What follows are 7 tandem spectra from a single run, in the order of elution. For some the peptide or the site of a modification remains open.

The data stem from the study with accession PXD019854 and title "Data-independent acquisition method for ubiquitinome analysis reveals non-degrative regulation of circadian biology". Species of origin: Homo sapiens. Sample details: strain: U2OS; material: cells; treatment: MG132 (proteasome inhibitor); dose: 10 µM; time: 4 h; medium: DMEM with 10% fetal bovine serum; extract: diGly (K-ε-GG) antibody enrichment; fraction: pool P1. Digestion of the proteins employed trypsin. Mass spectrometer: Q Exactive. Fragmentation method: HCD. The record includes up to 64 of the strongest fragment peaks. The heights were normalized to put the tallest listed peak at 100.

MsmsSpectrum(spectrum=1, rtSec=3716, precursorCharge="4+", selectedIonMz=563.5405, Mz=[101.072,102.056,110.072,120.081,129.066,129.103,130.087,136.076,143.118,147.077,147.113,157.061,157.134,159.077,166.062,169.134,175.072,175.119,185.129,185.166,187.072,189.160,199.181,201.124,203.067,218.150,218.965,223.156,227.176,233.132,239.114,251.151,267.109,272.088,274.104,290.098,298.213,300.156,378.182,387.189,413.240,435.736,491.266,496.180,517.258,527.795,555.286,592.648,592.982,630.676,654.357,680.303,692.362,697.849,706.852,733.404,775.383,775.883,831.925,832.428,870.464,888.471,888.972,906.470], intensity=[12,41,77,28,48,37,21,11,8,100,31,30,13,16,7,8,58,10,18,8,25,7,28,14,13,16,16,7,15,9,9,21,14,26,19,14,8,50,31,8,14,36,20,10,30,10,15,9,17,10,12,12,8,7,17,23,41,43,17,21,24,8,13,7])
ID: SSDALLLHENDAIHK(+114.04)IC(+57.02)AK with an M+2 precursor, 99%
Source protein: Tubulin delta chain (TUBD1, Q9UJT1)
Organism: Homo sapiens
Neutral mass: 2250.133 Da (M+2 peak)
Explained peaks:
- imm(E), 102.06
- imm(H), 110.07
- y1-H2O, 129.10
- y1-NH3, 130.09
- a2, 147.08
- y1, 147.11
- b2-H2O, 157.06
- AL-CO internal, 157.13
- DA-CO internal, 159.08
- b2, 175.07
- AL internal, 185.13
- DA internal, 187.07
- LL-CO internal, 199.18
- y2-NH3, 201.12
- SD internal, 203.07
- y2, 218.15
- LH-CO internal, 223.16
- LL internal, 227.18
- HE-CO internal, 239.11
- LH internal, 251.15
- HE internal, 267.11
- b3-H2O, 272.09
- SDA internal, 274.10
- b3, 290.10
- ALL internal, 298.21
- DAL internal, 300.16
- y3, 378.18
- SDAL internal, 387.19
- DALL internal, 413.24
- y6^2+, 435.74
- y4, 491.27
- HEND internal, 496.18
- y12^3+, 517.26
- y8^2+, 527.80
- y14^3+, 592.65
- y14^3+ M+1, 592.98
- y17^3+, 692.36
- y11-H2O^2+, 697.85
- y11^2+, 706.85
- y5, 733.40
- y12^2+, 775.38
- y12^2+ M+1, 775.88
- y13^2+, 831.93
- y13^2+ M+1, 832.43
- y6, 870.46
- y14^2+, 888.47
- y14^2+ M+1, 888.97

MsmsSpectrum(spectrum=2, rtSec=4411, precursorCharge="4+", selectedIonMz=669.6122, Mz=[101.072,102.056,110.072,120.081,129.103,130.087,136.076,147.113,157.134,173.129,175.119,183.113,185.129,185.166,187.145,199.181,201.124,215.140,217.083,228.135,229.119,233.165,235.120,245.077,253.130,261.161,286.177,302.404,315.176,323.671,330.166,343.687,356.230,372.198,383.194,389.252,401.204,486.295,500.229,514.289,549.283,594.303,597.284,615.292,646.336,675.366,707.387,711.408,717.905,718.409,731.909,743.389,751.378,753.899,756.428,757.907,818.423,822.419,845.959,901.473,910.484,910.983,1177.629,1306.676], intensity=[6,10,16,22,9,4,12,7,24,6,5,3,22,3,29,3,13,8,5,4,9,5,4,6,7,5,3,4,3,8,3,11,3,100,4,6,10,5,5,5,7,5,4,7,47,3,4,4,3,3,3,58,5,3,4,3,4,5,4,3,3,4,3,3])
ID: ALTDIK(+114.04)IATGHNIIDELPPC(+57.02)K(+114.04)K, 85%
Mass error: +3.2 ppm
Source protein: Synaptophysin-like protein 1 (SYPL1, Q16563)
Organism: Homo sapiens
Neutral mass: 2674.420 Da
Explained peaks:
- imm(E), 102.06
- imm(H), 110.07
- y1-H2O, 129.10
- y1-NH3, 130.09
- y1, 147.11
- a2, 157.13
- b2, 185.13
- LT-CO internal, 187.15
- DI-CO internal, 201.12
- LT internal, 215.14
- TD internal, 217.08
- NI internal, 228.14
- DI internal, 229.12
- DE internal, 245.08
- b3, 286.18
- y4^2+, 323.67
- LTD internal, 330.17
- IK(+114.04) internal, 356.23
- y5^2+, 372.20
- b4-H2O, 383.19
- y2, 389.25
- b4, 401.20
- a5, 486.30
- PC(+57.02)K(+114.04) internal, 500.23
- b5, 514.29
- y3, 549.28
- PPC(+57.02)K(+114.04) internal, 597.28
- y4, 646.34
- b12^2+, 675.37
- b13^2+, 731.91
- y5, 743.39
- b6, 756.43
- b15^2+, 845.96
- b16-H2O^2+, 901.47
- b16^2+, 910.48
- b16^2+ M+1, 910.98

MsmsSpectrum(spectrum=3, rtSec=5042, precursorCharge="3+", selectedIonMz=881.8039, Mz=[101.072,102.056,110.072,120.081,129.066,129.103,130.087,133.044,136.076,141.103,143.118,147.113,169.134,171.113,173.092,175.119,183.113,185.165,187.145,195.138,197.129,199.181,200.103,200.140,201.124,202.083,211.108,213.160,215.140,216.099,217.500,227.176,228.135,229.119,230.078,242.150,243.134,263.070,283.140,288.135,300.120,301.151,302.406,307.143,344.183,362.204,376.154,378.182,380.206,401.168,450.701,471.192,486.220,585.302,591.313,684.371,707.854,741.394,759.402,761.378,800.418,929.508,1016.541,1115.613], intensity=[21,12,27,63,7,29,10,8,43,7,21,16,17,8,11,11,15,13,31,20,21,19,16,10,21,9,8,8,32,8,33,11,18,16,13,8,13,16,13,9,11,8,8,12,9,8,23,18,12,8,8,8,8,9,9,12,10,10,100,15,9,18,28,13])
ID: LN(+0.98)GGK(+114.04)VQLNLM(+15.99)DLVSGIPATQSQK with an M+1 precursor, 90%
Source protein: Laminin subunit beta-3 (LAMB3, Q13751)
Organism: Homo sapiens
Neutral mass: 2642.390 Da (M+1 peak)
Explained peaks:
- imm(Q), 101.07
- y1-H2O, 129.10
- y1-NH3, 130.09
- y1, 147.11
- y3-NH3^2+, 173.09
- a2, 201.12
- b2-H2O, 211.11
- b2, 229.12
- N(+0.98)GG internal, 230.08
- ATQ-H2O internal, 283.14
- ATQ internal, 301.15
- y3, 362.20
- LM(+15.99)D internal, 376.15
- y7^2+, 380.21
- b5, 585.30
- y5, 591.31
- b6, 684.37
- b12^2+, 707.85
- y7-H2O, 741.39
- y7, 759.40
- y9, 929.51
- y10, 1016.54
- y11, 1115.61

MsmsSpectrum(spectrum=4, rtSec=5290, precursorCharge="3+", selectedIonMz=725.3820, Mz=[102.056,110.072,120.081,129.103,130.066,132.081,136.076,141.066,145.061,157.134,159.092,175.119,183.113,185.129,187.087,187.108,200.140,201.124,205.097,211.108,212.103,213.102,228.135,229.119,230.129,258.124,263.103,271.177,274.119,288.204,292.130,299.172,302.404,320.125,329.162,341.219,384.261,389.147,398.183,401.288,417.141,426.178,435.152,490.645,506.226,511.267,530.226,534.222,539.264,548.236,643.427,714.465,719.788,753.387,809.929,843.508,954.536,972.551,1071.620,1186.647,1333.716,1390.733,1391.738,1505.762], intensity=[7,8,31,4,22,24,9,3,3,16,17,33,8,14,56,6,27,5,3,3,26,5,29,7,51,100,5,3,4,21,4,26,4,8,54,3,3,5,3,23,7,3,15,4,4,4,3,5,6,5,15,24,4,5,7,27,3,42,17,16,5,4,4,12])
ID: AWALNLN(+0.98)GFDVEEAK(+114.04)ILR, 90%
Mass error: +3.4 ppm
Source protein: Cell division cycle protein 20 homolog (CDC20, Q12834)
Organism: Homo sapiens
Neutral mass: 2173.124 Da
Explained peaks:
- imm(E), 102.06
- imm(F), 120.08
- AL-CO internal, 157.13
- imm(W), 159.09
- y1, 175.12
- AL internal, 185.13
- LN-CO internal, 200.14
- LN(+0.98)-CO internal, 201.12
- GF internal, 205.10
- LN internal, 228.14
- LN(+0.98) internal, 229.12
- a2, 230.13
- b2, 258.12
- FD internal, 263.10
- y2-NH3, 271.18
- y2, 288.20
- ALN internal, 299.17
- N(+0.98)GF internal, 320.13
- b3, 329.16
- LNL internal, 341.22
- y3-NH3, 384.26
- y3, 401.29
- N(+0.98)GFD internal, 435.15
- b5-NH3, 539.26
- y4, 643.43
- y5, 714.47
- y12^2+, 753.39
- y13^2+, 809.93
- y6, 843.51
- y7-H2O, 954.54
- y7, 972.55
- y8, 1071.62
- y9, 1186.65
- y10, 1333.72
- y11, 1390.73
- y11 M+1, 1391.74
- y12, 1505.76

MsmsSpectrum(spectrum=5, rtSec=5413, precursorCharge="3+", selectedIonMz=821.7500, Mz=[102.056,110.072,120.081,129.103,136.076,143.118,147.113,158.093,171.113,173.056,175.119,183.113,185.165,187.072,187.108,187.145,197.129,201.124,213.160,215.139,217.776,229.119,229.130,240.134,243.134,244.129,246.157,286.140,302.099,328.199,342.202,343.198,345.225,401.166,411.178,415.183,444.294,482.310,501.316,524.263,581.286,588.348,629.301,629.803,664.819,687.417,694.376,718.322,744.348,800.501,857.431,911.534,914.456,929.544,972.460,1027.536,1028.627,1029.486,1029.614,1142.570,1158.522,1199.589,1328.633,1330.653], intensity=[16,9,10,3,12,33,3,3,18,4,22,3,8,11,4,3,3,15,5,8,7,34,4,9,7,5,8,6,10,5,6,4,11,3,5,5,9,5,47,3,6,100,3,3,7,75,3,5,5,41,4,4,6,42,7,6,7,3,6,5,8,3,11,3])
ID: AVC(+57.02)GFH(+15.99)LGYLDGEVELVSGVVAR, 60%
Neutral mass: 2462.228 Da
Explained peaks:
- imm(E), 102.06
- imm(H), 110.07
- imm(F), 120.08
- imm(Y), 136.08
- a2, 143.12
- y1-NH3, 158.09
- b2, 171.11
- DG internal, 173.06
- y1, 175.12
- LV-CO internal, 185.17
- GE internal, 187.07
- VS internal, 187.11
- LD-CO internal, 201.12
- LV internal, 213.16
- EL-CO internal, 215.14
- LD internal, 229.12
- y2-NH3, 229.13
- EL internal, 243.13
- VSG internal, 244.13
- y2, 246.16
- LDG internal, 286.14
- DGE internal, 302.10
- y3-NH3, 328.20
- VEL internal, 342.20
- VSGV internal, 343.20
- y3, 345.23
- DGEV internal, 401.17
- LDGE internal, 415.18
- y4, 444.29
- y5, 501.32
- y6, 588.35
- y7, 687.42
- b13^2+, 718.32
- y8, 800.50
- y9-H2O, 911.53
- y9, 929.54

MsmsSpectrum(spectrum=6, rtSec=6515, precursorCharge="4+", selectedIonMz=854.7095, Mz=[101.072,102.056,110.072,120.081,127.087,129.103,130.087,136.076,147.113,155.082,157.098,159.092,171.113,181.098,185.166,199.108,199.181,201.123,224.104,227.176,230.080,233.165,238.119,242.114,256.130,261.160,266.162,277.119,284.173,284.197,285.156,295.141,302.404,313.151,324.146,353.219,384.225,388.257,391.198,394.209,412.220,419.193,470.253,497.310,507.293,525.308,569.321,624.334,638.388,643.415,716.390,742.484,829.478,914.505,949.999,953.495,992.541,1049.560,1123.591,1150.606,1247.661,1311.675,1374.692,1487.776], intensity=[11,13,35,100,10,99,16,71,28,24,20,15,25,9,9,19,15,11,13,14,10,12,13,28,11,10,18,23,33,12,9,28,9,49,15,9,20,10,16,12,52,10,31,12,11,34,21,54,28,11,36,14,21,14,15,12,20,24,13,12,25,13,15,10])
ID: GVPGSAVLLFEVELVSREDGLPTGYLFVWHK with an M+1 precursor, 90%
Source protein: Peptidyl-prolyl cis-trans isomerase FKBP10 (FKBP10, Q96AY3)
Organism: Homo sapiens
Neutral mass: 3414.809 Da (M+1 peak)
Explained peaks:
- imm(E), 102.06
- imm(H), 110.07
- imm(F), 120.08
- PG-CO internal, 127.09
- a2, 129.10
- y1-NH3, 130.09
- imm(Y), 136.08
- y1, 147.11
- PG internal, 155.08
- b2, 157.10
- imm(W), 159.09
- AV internal, 171.11
- PT-H2O internal, 181.10
- PT internal, 199.11
- LL-CO internal, 199.18
- PGS-H2O internal, 224.10
- LL internal, 227.18
- LF-CO internal, 233.17
- PTG-H2O internal, 238.12
- PGS internal, 242.11
- PTG internal, 256.13
- LF internal, 261.16
- y2-H2O, 266.16
- FE internal, 277.12
- y2, 284.17
- AVL internal, 284.20
- PGSA internal, 313.15
- WH internal, 324.15
- PGSAV internal, 412.22
- PTGY internal, 419.19
- y3, 470.25
- PGSAVL internal, 525.31
- y4, 569.32
- y10^2+, 624.33
- y5, 716.39
- y6, 829.48
- y7, 992.54
- y8, 1049.56
- y19^2+, 1123.59
- y9, 1150.61
- y10, 1247.66

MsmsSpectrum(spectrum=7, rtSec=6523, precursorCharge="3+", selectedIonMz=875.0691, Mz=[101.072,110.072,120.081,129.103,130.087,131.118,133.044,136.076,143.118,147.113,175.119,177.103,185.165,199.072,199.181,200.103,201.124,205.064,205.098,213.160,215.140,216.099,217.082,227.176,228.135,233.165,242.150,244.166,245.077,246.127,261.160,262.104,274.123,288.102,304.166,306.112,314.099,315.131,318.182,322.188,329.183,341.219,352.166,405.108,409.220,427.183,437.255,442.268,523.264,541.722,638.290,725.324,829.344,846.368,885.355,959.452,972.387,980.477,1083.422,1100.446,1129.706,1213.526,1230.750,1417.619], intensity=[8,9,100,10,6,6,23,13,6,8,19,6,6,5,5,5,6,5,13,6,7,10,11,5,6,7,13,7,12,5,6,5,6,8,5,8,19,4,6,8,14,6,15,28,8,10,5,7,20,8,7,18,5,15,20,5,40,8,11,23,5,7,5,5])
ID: DEC(+57.02)ITNLLVFGFLQSC(+57.02)SDNSFR with an M+1 precursor, 99%
Source protein: BH3-interacting domain death agonist (BID, P55957)
Organism: Homo sapiens
Neutral mass: 2622.185 Da (M+1 peak)
Explained peaks:
- imm(Q), 101.07
- imm(F), 120.08
- imm(C(cam)), 133.04
- y1, 175.12
- FG-CO internal, 177.10
- LV-CO internal, 185.17
- LL-CO internal, 199.18
- FG internal, 205.10
- LV internal, 213.16
- IT internal, 215.14
- TN internal, 216.10
- a2, 217.08
- LL internal, 227.18
- NL internal, 228.14
- FL-CO internal, 233.17
- LQ internal, 242.15
- b2, 245.08
- C(+57.02)I-CO internal, 246.13
- FL internal, 261.16
- C(+57.02)I internal, 274.12
- VFG internal, 304.17
- GFL internal, 318.18
- y2, 322.19
- ITN internal, 329.18
- NLL internal, 341.22
- FGF internal, 352.17
- b3, 405.11
- y3, 409.22
- ITNL internal, 442.27
- y4, 523.26
- y9-H2O^2+, 541.72
- y5, 638.29
- y6, 725.32
- b7-NH3, 829.34
- b7, 846.37
- y7, 885.36
- b8, 959.45
- y8, 972.39
- y9-NH3, 1083.42
- y9, 1100.45
- y10, 1213.53
- y12, 1417.62